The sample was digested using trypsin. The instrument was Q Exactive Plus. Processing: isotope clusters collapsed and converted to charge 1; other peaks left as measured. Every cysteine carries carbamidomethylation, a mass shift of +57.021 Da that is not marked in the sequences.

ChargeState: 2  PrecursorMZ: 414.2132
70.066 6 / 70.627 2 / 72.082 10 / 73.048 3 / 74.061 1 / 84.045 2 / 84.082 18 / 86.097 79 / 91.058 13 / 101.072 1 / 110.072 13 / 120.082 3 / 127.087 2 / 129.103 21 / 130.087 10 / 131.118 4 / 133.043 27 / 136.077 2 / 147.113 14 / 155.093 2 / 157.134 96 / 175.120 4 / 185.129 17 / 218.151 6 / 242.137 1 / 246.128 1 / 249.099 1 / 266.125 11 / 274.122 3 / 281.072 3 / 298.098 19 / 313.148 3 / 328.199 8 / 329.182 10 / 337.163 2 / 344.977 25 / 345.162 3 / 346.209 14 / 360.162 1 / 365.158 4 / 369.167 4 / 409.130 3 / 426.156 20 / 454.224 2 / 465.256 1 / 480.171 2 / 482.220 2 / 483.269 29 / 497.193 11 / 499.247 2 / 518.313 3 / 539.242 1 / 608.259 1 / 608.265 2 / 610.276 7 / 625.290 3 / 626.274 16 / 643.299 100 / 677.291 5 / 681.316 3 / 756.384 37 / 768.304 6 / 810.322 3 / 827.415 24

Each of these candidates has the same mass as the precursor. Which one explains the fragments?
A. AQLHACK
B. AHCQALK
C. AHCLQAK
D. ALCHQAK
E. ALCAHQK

D.

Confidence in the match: 99%
Fragment annotation:
m/z 147.113: y1
m/z 218.151: y2
m/z 346.209: y3
m/z 483.269: y4
m/z 242.137: y4++
m/z 643.299: y5
m/z 756.384: y6
m/z 185.129: b2
m/z 345.162: b3
m/z 482.220: b4
m/z 610.276: b5
m/z 681.316: b6
m/z 129.103: y1-H2O
m/z 130.087: y1-NH3
m/z 328.199: y3-H2O
m/z 329.182: y3-NH3
m/z 465.256: y4-H2O
m/z 626.274: y5-NH3
m/z 157.134: a2
m/z 454.224: a4
m/z 246.128: LC-CO internal
m/z 266.125: HQ internal
m/z 274.122: LC internal
m/z 298.098: CH internal
m/z 337.163: HQA internal
m/z 426.156: CHQ internal
m/z 497.193: CHQA internal
m/z 539.242: LCHQ internal
m/z 84.045: Q-NH3 immonium
m/z 84.082: K-NH3 immonium
m/z 86.097: L/I immonium
m/z 101.072: Q immonium
m/z 110.072: H immonium
m/z 133.043: C(cam) immonium